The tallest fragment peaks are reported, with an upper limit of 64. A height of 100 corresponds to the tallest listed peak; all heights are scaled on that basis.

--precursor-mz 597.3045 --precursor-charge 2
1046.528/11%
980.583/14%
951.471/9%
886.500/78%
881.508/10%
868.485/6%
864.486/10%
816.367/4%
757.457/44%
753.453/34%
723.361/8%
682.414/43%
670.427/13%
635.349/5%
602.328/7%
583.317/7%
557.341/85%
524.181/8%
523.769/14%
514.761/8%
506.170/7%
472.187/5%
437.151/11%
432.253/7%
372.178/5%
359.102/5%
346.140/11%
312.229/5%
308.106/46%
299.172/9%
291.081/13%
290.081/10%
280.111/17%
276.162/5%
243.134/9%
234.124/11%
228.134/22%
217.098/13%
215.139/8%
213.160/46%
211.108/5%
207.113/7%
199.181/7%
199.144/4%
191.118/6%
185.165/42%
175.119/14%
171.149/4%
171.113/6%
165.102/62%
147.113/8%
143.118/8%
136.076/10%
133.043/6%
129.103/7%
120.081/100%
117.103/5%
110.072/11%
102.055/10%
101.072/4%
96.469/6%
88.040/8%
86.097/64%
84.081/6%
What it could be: {"FC(+57.02)ESLPLATR": 0.99}
Chemical formula: C52H84N14O16S | Calculated monoisotopic mass: 1192.5910 Da | Backbone bonds with an ion: 6 of 9 | Species: Pristionchus pacificus | Observed mass: 1192.594 Da
Matched peaks: [(86.10, "Imm-L/I"), (102.06, "Imm-E"), (120.08, "Imm-F"), (133.04, "Imm-C(cam)"), (175.12, "y1"), (280.11, "a2"), (290.08, "int. C(+57.02)E"), (308.11, "b2"), (437.15, "b3"), (506.17, "b4-H2O"), (514.76, "y9-H2O^2+"), (523.77, "y9^2+"), (524.18, "b4"), (557.34, "y5"), (670.43, "y6"), (757.46, "y7"), (868.49, "y8-H2O"), (886.50, "y8"), (1046.53, "y9")]
Probable second peptide in the scan: LVVQAPPVIEK, charge 2, m/z 596.87; its peaks: y1 147.11, b2 213.16, b3 312.23, y6 682.41, y7 753.45, y8 881.51, y9 980.58

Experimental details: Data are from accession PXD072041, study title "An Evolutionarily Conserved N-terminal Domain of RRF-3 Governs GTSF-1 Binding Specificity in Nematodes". Organisms in this study: Caenorhabditis briggsae and Pristionchus pacificus. Sample conditions: material: whole animals (gravid adults); genotype: wild type; treatment: IgG control (rabbit IgG); time: adult; extract: immunoprecipitation. Proteins were subjected to digestion with trypsin. Fragmentation: HCD; instrument: Q Exactive Plus.